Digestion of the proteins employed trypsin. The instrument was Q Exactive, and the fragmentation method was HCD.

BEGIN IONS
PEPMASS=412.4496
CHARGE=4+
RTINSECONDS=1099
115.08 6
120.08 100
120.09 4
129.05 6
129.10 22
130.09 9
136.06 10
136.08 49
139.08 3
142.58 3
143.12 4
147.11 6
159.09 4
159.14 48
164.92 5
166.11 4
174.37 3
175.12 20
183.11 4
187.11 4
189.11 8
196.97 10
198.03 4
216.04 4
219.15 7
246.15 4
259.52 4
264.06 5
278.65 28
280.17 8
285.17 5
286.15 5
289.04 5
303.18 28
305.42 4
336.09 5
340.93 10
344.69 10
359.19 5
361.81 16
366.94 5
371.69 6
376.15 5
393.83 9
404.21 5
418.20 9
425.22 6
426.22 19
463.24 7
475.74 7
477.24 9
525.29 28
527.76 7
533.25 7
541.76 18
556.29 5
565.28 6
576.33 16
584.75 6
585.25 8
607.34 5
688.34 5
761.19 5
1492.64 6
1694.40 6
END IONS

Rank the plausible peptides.
RRQDWPGGEFDQR (99%)

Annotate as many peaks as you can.
ion	m/z
immonium F	120.08
b4++	278.65
y2	303.18
y1	175.12
b9++	541.76
y3	418.20
b8++	477.24
y4	565.28
b5++	371.69
b4	556.29
y2-NH3	286.15
y2-H2O	285.17
immonium W	159.09